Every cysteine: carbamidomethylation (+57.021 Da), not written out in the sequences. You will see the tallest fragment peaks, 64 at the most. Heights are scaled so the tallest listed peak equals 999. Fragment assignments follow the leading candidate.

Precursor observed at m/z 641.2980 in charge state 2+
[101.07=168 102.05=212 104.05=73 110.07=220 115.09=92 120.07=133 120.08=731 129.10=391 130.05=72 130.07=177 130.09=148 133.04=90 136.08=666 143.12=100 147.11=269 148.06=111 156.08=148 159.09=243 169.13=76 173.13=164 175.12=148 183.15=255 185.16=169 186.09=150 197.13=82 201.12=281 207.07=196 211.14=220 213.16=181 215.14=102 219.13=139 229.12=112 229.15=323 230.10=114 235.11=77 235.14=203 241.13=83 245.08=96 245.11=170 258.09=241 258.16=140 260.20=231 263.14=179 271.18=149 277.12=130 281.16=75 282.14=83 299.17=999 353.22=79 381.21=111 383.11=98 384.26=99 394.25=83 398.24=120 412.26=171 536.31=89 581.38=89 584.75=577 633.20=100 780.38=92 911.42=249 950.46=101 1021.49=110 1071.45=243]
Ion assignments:
102.05,E immonium
104.05,M immonium
120.08,F immonium
129.10,y1-H2O
130.09,y1-NH3
133.04,C(cam) immonium
147.11,y1
183.15,a2
211.14,b2
260.20,y2
536.31,y4
584.75,y9(2+)
633.20,internal-PCMED
780.38,y6
911.42,y7
1071.45,y8
Sequence: IPCMEDFELK
Est. probability: 0.99
Other possibilities: none in contention
Elemental formula: C56H88N12O18S2
Theoretical neutral mass: 1280.5781 Da
Mass error: +2.6 ppm
Explained intensity: 33%
Residues the ladder does not order: E5-D6, F7-E8

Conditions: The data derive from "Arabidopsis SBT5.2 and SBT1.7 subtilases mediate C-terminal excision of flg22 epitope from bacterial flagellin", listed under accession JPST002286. Sample details: organism: Arabidopsis thaliana; strain: Columbia; material: leaf apoplastic fluid; genotype: wild type; extract: Lys-C/trypsin digest. enzyme=trypsin. Mass spectrometer: Q Exactive. Fragmentation method: HCD.